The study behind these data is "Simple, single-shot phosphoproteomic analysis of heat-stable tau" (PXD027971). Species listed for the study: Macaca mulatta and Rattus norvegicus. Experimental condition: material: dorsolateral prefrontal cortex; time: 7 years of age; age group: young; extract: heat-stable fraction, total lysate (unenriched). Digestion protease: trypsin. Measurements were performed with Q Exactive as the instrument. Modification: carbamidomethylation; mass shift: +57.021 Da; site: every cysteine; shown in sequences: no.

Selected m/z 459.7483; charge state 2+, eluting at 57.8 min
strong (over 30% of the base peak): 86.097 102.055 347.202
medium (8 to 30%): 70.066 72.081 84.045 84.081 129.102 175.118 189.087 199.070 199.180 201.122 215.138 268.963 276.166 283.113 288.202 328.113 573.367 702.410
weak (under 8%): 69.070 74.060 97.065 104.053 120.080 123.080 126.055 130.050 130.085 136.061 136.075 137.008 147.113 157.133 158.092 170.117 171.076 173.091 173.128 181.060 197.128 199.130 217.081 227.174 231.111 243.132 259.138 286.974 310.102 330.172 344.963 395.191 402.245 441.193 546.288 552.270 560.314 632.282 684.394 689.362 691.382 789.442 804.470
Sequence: ESELLATR
Est. probability: 0.99
Not ruled out: none
Modifications: none
Error: +0.3 ppm
Share of listed intensity explained: 59%
Backbone bonds with an ion: 6 of 7
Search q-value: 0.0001
Ion assignments:
m/z 86.097: L/I immonium
m/z 347.202: y3
m/z 102.055: a1
m/z 175.118: y1
m/z 573.367: y5
m/z 84.045: E-H2O immonium
m/z 276.166: y2
m/z 328.113: b3-H2O
m/z 199.070: b2-H2O
m/z 199.180: internal-LL-CO
m/z 702.410: y6
m/z 189.087: a2
m/z 215.138: internal-EL-CO
m/z 217.081: b2
m/z 243.132: internal-EL
m/z 158.092: y1-NH3
m/z 173.091: internal-AT
m/z 441.193: b4-H2O
m/z 227.174: internal-LL
m/z 789.442: y7
m/z 74.060: T immonium
m/z 259.138: y2-NH3
m/z 684.394: y6-H2O